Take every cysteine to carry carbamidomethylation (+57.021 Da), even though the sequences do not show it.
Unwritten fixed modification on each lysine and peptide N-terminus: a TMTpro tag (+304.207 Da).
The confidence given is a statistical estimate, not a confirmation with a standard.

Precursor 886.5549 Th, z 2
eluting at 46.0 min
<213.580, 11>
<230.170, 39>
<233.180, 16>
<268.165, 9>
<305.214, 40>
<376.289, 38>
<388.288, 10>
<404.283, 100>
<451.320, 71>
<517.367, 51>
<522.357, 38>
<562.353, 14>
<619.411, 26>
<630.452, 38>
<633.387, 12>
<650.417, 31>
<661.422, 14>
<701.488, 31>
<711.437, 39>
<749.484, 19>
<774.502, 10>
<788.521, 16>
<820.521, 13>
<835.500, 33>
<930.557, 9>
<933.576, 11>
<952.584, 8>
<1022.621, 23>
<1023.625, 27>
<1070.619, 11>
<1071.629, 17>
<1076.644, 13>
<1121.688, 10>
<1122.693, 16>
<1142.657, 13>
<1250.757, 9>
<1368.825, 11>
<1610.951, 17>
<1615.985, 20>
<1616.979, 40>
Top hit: SGIVLSSLPYK, probability 0.80
Fragment assignments:
mz,ion
451.32,y1
711.44,y3
562.35,b3
661.42,b4
774.50,b5
930.56,b7-H2O
305.21,tag ion

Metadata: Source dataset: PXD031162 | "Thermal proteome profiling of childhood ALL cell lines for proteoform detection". Species sampled: Homo sapiens. Experimental condition: material: cells; health: childhood B cell precursor acute lymphoblastic leukemia; extract: soluble protein after heat treatment; fraction: 56. Protein digestion was performed with trypsin. MS/MS on Q Exactive HF, fragmentation by HCD.